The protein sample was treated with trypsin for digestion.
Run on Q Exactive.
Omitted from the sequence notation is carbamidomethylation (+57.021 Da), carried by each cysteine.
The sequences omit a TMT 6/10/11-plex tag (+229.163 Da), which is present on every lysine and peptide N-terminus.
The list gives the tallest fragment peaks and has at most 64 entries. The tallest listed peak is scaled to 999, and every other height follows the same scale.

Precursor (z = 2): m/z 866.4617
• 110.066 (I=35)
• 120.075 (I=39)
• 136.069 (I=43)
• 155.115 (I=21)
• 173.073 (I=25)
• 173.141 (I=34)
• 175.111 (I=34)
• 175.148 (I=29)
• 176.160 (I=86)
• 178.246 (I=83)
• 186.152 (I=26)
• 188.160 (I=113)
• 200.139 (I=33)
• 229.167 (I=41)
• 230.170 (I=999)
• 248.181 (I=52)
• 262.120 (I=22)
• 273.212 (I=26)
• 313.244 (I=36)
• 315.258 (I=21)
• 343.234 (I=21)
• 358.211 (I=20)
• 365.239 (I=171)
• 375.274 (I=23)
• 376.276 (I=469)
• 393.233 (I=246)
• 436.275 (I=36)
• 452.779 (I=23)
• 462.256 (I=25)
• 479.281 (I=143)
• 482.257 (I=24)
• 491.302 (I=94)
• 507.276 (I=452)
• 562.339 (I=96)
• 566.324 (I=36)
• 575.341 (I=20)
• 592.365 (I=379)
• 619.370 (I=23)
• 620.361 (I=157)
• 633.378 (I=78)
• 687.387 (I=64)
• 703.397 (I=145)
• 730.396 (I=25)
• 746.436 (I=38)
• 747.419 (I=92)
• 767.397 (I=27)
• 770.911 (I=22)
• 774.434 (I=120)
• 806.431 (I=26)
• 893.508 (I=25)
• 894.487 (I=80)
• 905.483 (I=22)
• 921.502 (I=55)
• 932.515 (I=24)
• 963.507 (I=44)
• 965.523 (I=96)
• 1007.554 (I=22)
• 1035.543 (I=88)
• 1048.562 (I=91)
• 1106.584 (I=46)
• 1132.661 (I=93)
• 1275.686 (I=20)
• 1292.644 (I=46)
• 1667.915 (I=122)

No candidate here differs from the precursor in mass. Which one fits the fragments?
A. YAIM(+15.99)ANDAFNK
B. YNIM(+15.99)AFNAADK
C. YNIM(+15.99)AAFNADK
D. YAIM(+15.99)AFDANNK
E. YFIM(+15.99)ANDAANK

Which one? B, YNIM(+15.99)AFNAADK.

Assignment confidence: 99%
Fragment assignments: intact tag at 230.170, y1 at 376.276, b2 at 507.276, a3 at 592.365, b1 at 393.233, a1 at 365.239, b3 at 620.361, b4-CH4SO at 703.397, a2 at 479.281, b5-CH4SO at 774.434, y7 at 965.523, y3 at 562.339, y2 at 491.302, y5 at 747.419, y8-CH4SO at 1048.562, b7-CH4SO at 1035.543, y6 at 894.487, y4 at 633.378, b6-CH4SO at 921.502, b10-CH4SO at 1292.644, b8-CH4SO at 1106.584, b4 at 767.397, y5-NH3 at 730.396, FN internal at 262.120, y10-CH4SO at 1275.686